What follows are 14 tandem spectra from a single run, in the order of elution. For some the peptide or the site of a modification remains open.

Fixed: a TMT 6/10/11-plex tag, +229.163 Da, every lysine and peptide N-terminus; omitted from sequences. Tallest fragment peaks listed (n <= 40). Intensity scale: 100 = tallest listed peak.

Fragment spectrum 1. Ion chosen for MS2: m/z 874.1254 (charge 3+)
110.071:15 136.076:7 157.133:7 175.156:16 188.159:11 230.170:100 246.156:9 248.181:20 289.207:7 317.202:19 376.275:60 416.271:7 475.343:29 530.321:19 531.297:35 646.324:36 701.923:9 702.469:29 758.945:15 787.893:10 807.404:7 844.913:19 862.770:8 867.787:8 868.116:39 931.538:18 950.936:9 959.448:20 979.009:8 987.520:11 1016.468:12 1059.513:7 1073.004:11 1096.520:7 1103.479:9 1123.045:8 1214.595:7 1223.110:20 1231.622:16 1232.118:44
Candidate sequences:
  SVDDN(+0.98)NNNNKNNDNIVK picked at isotope +1	0.90
Peak labels: 230.170 -> intact tag, 376.275 -> y_1, 868.116 -> precursor-NH3(3+), 646.324 -> b_4, 531.297 -> b_3, 475.343 -> y_2, 702.469 -> y_4, 959.448 -> b_13(2+), 317.202 -> b_1, 844.913 -> b_11(2+), 931.538 -> y_6, 758.945 -> y_9(2+), 1016.468 -> b_14(2+), 987.520 -> y_13(2+), 1073.004 -> b_15(2+), 787.893 -> b_10(2+), 950.936 -> b_13-NH3(2+), 1103.479 -> b_8, 701.923 -> y_8(2+), 867.787 -> precursor-H2O(3+), 979.009 -> y_13-NH3(2+), 416.271 -> b_2, 289.207 -> a_1

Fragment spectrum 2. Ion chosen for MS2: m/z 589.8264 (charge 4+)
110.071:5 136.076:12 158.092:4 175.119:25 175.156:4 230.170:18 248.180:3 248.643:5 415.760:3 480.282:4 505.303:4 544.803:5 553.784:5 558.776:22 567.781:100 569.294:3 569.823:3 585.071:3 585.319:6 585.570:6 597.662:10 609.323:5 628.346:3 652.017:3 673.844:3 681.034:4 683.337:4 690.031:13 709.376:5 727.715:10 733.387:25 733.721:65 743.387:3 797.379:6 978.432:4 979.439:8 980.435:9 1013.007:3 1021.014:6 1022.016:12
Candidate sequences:
  NEKEEEESKYNIR picked at isotope +1	0.99
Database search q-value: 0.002
Peak labels: 175.119 -> y_1, 230.170 -> intact tag, 690.031 -> b_11(3+), 136.076 -> immonium Y, 597.662 -> b_9(3+), 585.319 -> precursor-NH3(4+), 585.570 -> precursor-NH3(4+) isotope, 544.803 -> b_5(2+), 609.323 -> b_6(2+), 480.282 -> b_4(2+), 505.303 -> y_6(2+), 158.092 -> y_1-NH3, 652.017 -> b_10(3+), 673.844 -> b_7(2+), 628.346 -> y_11(3+), 569.823 -> y_7(2+), 585.071 -> precursor-H2O(4+), 415.760 -> b_3(2+)

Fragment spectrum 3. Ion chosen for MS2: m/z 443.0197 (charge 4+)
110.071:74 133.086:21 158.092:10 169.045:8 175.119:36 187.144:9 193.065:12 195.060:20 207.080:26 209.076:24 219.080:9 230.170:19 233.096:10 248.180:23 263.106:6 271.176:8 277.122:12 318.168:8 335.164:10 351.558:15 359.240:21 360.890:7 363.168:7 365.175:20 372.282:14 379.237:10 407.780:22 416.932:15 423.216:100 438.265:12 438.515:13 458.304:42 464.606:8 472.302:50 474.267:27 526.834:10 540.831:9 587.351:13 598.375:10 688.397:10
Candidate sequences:
  KLNEHTIN(+0.98)ALR picked at isotope +1	0.90
Peak labels: 110.071 -> immonium H, 472.302 -> b_4(2+), 175.119 -> y_1, 474.267 -> y_4, 407.780 -> b_3(2+), 359.240 -> y_3, 230.170 -> intact tag, 438.515 -> precursor-NH3(4+), 587.351 -> y_5, 438.265 -> precursor-H2O(4+), 158.092 -> y_1-NH3, 688.397 -> y_6, 540.831 -> b_5(2+), 271.176 -> y_2-NH3, 360.890 -> b_5(3+)

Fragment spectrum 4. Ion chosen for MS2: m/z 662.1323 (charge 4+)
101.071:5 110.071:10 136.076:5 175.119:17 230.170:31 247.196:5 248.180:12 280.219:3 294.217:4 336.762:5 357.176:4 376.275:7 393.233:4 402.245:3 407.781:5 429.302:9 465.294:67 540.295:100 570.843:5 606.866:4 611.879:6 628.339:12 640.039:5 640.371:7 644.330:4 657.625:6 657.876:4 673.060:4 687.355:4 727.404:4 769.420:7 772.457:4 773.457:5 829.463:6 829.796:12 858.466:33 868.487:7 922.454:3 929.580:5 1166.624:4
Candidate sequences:
  KINDPNYEQKVPEQVR picked at isotope +1	0.90
Peak labels: 540.295 -> y_11(3+), 465.294 -> b_4(2+), 858.466 -> y_12(2+), 230.170 -> intact tag, 175.119 -> y_1, 628.339 -> y_5, 640.371 -> b_10(3+) isotope, 657.625 -> precursor-NH3(4+), 640.039 -> b_10(3+), 136.076 -> immonium Y, 570.843 -> b_6(2+), 101.071 -> immonium Q, 929.580 -> b_4, 407.781 -> b_3(2+), 657.876 -> precursor-NH3(4+) isotope, 673.060 -> b_11(3+), 294.217 -> b_1(2+), 727.404 -> y_6, 357.176 -> int(EQV), 606.866 -> y_8(2+), 402.245 -> y_3

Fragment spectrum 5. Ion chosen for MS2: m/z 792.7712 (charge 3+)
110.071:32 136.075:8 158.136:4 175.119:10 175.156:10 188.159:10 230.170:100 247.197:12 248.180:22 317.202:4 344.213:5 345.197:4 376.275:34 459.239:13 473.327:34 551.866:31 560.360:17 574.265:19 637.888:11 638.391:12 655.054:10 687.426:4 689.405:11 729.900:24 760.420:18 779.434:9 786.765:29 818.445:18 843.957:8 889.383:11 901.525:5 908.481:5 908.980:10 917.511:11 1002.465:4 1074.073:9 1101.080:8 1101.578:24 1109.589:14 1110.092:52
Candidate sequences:
  NDDNNSIVKVEESPK picked at isotope +1	0.99
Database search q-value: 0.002
Peak labels: 230.170 -> intact tag, 376.275 -> y_1, 473.327 -> y_2, 786.765 -> precursor-NH3(3+), 729.900 -> b_9(2+), 574.265 -> b_3, 818.445 -> y_5, 560.360 -> y_3, 459.239 -> b_2, 638.391 -> y_7(2+) isotope, 637.888 -> y_7(2+), 917.511 -> y_6, 889.383 -> b_6, 689.405 -> y_4, 908.980 -> b_12(2+) isotope, 779.434 -> b_10(2+), 843.957 -> b_11(2+), 344.213 -> b_1, 901.525 -> y_12(2+), 908.481 -> b_12(2+), 1002.465 -> b_7, 687.426 -> y_8(2+)

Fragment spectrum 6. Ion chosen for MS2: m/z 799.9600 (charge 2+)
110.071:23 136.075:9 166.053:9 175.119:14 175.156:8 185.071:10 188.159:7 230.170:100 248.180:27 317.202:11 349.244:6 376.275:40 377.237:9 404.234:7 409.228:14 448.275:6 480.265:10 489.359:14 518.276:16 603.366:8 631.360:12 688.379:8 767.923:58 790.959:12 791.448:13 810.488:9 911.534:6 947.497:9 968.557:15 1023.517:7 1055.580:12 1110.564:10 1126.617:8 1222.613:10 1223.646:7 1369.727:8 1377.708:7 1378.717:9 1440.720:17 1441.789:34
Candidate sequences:
  SSNLGTGTYLK	0.99
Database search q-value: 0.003
Peak labels: 230.170 -> intact tag, 376.275 -> y_1, 518.276 -> b_3, 968.557 -> y_7, 489.359 -> y_2, 791.448 -> precursor-NH3(2+), 790.959 -> precursor-H2O(2+), 631.360 -> b_4, 317.202 -> b_1, 1110.564 -> b_9, 810.488 -> y_5, 136.075 -> immonium Y, 947.497 -> b_8, 603.366 -> a_4, 688.379 -> b_5, 404.234 -> b_2, 1223.646 -> b_10, 911.534 -> y_6

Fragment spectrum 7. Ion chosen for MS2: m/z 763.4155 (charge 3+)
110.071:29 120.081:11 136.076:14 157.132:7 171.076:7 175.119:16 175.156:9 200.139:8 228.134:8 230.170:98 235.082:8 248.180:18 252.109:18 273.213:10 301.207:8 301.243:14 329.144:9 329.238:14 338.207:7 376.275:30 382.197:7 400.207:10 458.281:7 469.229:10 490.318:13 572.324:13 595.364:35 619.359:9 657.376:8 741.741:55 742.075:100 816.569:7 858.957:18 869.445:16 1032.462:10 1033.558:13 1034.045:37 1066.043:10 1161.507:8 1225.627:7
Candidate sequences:
  VESNEEDEFVM(+15.99)KK picked at isotope +1	0.70
  other	0.30
Peak labels: 742.075 -> precursor-CH4SO(3+) isotope, 230.170 -> intact tag, 741.741 -> precursor-CH4SO(3+), 376.275 -> y_1, 329.238 -> b_1, 301.243 -> a_1, 490.318 -> y_4(2+), 120.081 -> immonium F, 1032.462 -> b_7, 1161.507 -> b_8, 816.569 -> y_3-CH4SO, 458.281 -> b_2

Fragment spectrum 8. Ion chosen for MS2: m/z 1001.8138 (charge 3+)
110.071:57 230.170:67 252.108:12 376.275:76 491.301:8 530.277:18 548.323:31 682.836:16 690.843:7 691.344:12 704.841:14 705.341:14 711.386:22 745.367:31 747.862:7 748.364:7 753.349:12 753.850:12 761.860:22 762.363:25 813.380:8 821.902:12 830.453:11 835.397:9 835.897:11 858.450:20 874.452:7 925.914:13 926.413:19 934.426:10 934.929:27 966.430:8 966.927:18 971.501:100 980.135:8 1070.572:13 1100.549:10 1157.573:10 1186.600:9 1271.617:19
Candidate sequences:
  GNETNINQGNHNFM(+15.99)DVPYYGDK picked at isotope +2	0.99
Peak labels: 971.501 -> y_6, 376.275 -> y_1, 230.170 -> intact tag, 110.071 -> immonium H, 548.323 -> y_3, 745.367 -> b_5, 762.363 -> b_12(2+) isotope, 711.386 -> y_4, 761.860 -> b_12(2+), 858.450 -> b_6, 1271.617 -> b_10, 530.277 -> b_3, 966.927 -> b_15(2+) isotope, 705.341 -> b_11(2+) isotope, 704.841 -> b_11(2+), 1070.572 -> y_7, 252.108 -> int(NH), 753.850 -> b_12-NH3(2+) isotope, 753.349 -> b_12-NH3(2+), 830.453 -> a_6, 835.897 -> b_13(2+) isotope, 1157.573 -> b_9, 1100.549 -> b_8, 835.397 -> b_13(2+), 966.430 -> b_15(2+), 491.301 -> y_2, 874.452 -> y_5

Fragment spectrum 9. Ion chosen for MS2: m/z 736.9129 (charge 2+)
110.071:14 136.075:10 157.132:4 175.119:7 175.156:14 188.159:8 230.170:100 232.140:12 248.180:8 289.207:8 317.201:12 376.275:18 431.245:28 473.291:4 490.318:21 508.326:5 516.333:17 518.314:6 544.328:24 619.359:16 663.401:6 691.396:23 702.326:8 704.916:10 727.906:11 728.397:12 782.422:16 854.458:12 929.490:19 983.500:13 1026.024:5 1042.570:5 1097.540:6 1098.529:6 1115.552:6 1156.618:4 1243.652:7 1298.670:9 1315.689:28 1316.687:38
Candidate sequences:
  SNIFYENK	0.99
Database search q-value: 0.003
Peak labels: 230.170 -> intact tag, 431.245 -> b_2, 544.328 -> b_3, 691.396 -> b_4, 490.318 -> y_2, 929.490 -> y_5, 376.275 -> y_1, 516.333 -> a_3, 782.422 -> y_4, 619.359 -> y_3, 983.500 -> b_6, 317.201 -> b_1, 854.458 -> b_5, 728.397 -> precursor-NH3(2+), 727.906 -> precursor-H2O(2+), 136.075 -> immonium Y, 289.207 -> a_1, 663.401 -> a_4, 1097.540 -> b_7, 1042.570 -> y_6, 1156.618 -> y_7, 473.291 -> y_2-NH3

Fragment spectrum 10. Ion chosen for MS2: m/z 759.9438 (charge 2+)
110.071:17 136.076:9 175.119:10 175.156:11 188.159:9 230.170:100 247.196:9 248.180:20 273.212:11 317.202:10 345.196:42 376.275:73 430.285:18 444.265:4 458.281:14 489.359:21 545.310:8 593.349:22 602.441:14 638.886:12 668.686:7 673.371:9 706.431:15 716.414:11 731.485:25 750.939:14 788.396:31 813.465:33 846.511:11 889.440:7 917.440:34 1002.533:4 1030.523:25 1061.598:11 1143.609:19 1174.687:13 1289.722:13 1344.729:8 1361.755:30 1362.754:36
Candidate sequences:
  DLSQDELIK	0.99
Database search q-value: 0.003
Peak labels: 230.170 -> intact tag, 376.275 -> y_1, 345.196 -> b_1, 917.440 -> b_6, 788.396 -> b_5, 731.485 -> y_4, 1030.523 -> b_7, 489.359 -> y_2, 1143.609 -> b_8, 430.285 -> a_2, 602.441 -> y_3, 750.939 -> precursor-H2O(2+), 458.281 -> b_2, 1174.687 -> y_8, 846.511 -> y_5, 1061.598 -> y_7, 317.202 -> a_1, 673.371 -> b_4, 545.310 -> b_3, 889.440 -> a_6, 1002.533 -> a_7

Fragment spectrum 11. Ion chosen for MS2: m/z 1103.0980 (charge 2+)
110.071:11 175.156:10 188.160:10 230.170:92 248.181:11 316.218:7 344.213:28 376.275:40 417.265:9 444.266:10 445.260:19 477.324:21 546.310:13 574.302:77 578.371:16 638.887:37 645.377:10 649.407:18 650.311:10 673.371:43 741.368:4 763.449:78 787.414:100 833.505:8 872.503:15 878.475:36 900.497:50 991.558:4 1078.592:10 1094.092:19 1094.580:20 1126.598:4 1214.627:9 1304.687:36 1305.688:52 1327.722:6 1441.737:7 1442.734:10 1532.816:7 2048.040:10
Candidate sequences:
  NTEVNLPESLN(+0.98)NATTK picked at isotope +1	0.90
Peak labels: 787.414 -> b_5, 230.170 -> intact tag, 763.449 -> y_5, 574.302 -> b_3, 1305.688 -> y_10 isotope, 900.497 -> b_6, 673.371 -> b_4, 376.275 -> y_1, 1304.687 -> y_10, 878.475 -> y_6, 344.213 -> b_1, 477.324 -> y_2, 445.260 -> b_2, 649.407 -> y_4, 578.371 -> y_3, 872.503 -> a_6, 546.310 -> a_3, 1442.734 -> b_11 isotope, 645.377 -> a_4, 1078.592 -> y_8, 417.265 -> a_2, 1441.737 -> b_11, 316.218 -> a_1, 1126.598 -> b_8, 991.558 -> y_7

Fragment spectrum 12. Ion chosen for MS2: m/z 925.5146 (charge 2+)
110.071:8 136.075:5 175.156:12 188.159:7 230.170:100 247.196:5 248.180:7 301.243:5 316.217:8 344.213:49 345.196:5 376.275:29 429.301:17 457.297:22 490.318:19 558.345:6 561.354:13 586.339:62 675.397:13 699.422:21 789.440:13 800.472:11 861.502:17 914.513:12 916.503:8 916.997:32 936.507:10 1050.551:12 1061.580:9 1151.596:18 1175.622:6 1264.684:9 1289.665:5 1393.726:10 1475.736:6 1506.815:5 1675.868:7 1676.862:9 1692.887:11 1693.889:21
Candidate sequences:
  NIEITNFNNANK	0.99
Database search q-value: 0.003
Peak labels: 230.170 -> intact tag, 586.339 -> b_3, 344.213 -> b_1, 916.997 -> precursor-NH3(2+), 376.275 -> y_1, 457.297 -> b_2, 699.422 -> b_4, 490.318 -> y_2, 1151.596 -> y_8, 429.301 -> a_2, 789.440 -> y_5, 561.354 -> y_3, 675.397 -> y_4, 914.513 -> b_6, 1050.551 -> y_7, 800.472 -> b_5, 936.507 -> y_6, 1393.726 -> y_10, 1061.580 -> b_7, 1264.684 -> y_9, 316.217 -> a_1, 916.503 -> precursor-H2O(2+), 558.345 -> a_3, 1175.622 -> b_8, 1506.815 -> y_11, 1289.665 -> b_9

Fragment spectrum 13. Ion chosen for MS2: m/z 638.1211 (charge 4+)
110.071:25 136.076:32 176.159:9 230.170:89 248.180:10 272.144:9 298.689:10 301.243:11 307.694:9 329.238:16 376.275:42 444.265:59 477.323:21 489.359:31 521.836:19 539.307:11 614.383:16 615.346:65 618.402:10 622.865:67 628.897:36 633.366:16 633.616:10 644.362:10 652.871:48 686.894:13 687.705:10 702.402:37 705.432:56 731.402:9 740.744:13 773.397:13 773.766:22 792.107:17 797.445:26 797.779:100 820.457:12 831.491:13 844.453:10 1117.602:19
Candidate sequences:
  VDQLKSDQSRLDSELK picked at isotope +1	0.99
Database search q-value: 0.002
Peak labels: 230.170 -> intact tag, 622.865 -> b_7(2+), 615.346 -> b_12(3+), 444.265 -> b_2, 705.432 -> y_4, 652.871 -> y_9(2+), 376.275 -> y_1, 702.402 -> y_14(3+), 489.359 -> y_2, 521.836 -> b_5(2+), 329.238 -> b_1, 633.366 -> precursor-H2O(4+), 740.744 -> y_15(3+), 686.894 -> b_8(2+), 820.457 -> y_5, 539.307 -> b_10(3+), 301.243 -> a_1, 618.402 -> y_3, 644.362 -> b_13(3+), 633.616 -> precursor-NH3(4+)

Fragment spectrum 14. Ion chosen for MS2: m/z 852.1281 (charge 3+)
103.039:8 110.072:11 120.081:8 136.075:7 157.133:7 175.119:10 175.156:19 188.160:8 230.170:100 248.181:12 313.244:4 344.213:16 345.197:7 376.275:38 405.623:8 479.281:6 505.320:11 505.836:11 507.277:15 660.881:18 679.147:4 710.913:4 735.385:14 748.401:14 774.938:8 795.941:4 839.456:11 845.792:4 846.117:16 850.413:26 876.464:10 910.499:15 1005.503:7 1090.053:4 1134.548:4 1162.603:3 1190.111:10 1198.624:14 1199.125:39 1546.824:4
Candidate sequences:
  NYIDDIKVEEQGGEEK picked at isotope +1	0.99
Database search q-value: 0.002
Peak labels: 230.170 -> intact tag, 376.275 -> y_1, 850.413 -> b_5, 660.881 -> b_7(2+), 846.117 -> precursor-NH3(3+), 344.213 -> b_1, 507.277 -> b_2, 735.385 -> b_4, 748.401 -> y_5, 839.456 -> b_10(2+), 505.320 -> y_2, 876.464 -> y_6, 774.938 -> b_9(2+), 1005.503 -> y_7, 136.075 -> immonium Y, 479.281 -> a_2, 795.941 -> y_10(2+), 1134.548 -> y_8, 845.792 -> precursor-H2O(3+)

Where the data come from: Origin (species): Plasmodium falciparum. The sample: material: schizont-infected erythrocytes; genotype: PfAIP-2xFKBP-GFP with mCherry-FRB-BirA* ligase; extract: streptavidin enrichment of biotinylated proteins; method: TMT labelling, nanoLC-MS/MS Q Exactive Plus, positive DDA; mixed samples: rapalog-treated and untreated. Enzyme used for proteolysis: trypsin.